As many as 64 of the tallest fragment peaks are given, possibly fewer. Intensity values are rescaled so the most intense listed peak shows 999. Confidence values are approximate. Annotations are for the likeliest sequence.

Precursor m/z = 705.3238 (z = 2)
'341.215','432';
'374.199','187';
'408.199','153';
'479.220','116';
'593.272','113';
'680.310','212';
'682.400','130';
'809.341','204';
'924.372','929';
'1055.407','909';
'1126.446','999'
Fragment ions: y4 (408.199) | y5 (479.220) | y6 (593.272) | y7 (680.310) | y8 (809.341) | y9 (924.372) | y10 (1055.407) | y11 (1126.446)
Best candidate: GILAMDESNATCGK
Conf.: 99%
Modifications: none | Backbone bonds with an ion: 8 of 13 | Residues whose order the peaks leave open: G1-L3, T11-K14

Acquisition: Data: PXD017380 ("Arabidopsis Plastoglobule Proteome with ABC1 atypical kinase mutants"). Sample organism: Arabidopsis thaliana. Conditions of this sample: strain: Col-0; time: 2.5 weeks growth; medium: soil, 16 hour photoperiod. Proteolytic enzyme: trypsin. Spectra were acquired on Q Exactive.